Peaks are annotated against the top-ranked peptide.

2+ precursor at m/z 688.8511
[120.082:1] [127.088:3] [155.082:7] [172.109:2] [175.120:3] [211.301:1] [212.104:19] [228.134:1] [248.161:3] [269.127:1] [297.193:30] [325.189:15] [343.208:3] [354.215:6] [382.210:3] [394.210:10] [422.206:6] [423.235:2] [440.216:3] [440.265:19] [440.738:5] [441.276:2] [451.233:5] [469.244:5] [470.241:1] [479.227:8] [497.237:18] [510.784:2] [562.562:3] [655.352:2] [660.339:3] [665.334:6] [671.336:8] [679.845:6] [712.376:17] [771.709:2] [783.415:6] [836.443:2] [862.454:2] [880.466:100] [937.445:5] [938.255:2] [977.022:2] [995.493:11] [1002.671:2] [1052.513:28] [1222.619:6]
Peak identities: 175.120: y(1) +R; 343.208: y(3) +PA; 440.265: y(4) +P; 655.352: y(7) +GGT; 712.376: y(8) +G; 783.415: y(9) +A; 880.466: y(10) +P; 440.738: y(10)(2+); 995.493: y(11) +D; 1052.513: y(12) +G; 1222.619: y(14) +GL; 660.339: y(15)(2+) +P; 155.082: b(2) +GP; 212.104: b(3) +G; 325.189: b(4) +L; 382.210: b(5) +G; 497.237: b(6) +D; 665.334: b(8) +PA; 937.445: b(12); 423.235: y(4)-NH3; 862.454: y(10)-H2O; 479.227: b(6)-H2O; 127.088: a(2); 297.193: a(4); 354.215: a(5); 469.244: a(6); 679.845: parent-H2O(2+); 228.134: int GLG; 440.216: int PGLGD
Peptide: GPGLGDPAGGGTPPAR
Estimated probability: 99%
Competing matches: none
PTMs: none
Molecular formula: C58H93N19O20
Calculated monoisotopic mass: 1375.6844 Da
Error: +2.3 ppm
Bond coverage: 12 of 15
Source protein: Voltage-dependent L-type calcium channel subunit beta-1 (CACNB1, Q02641)
Taxon: Homo sapiens
Precursor neutral mass: 1375.688 Da
Stretches of unproven order: G10-T12, P14-A15

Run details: The sample originates from Homo sapiens. MS2 fragmentation method: HCD.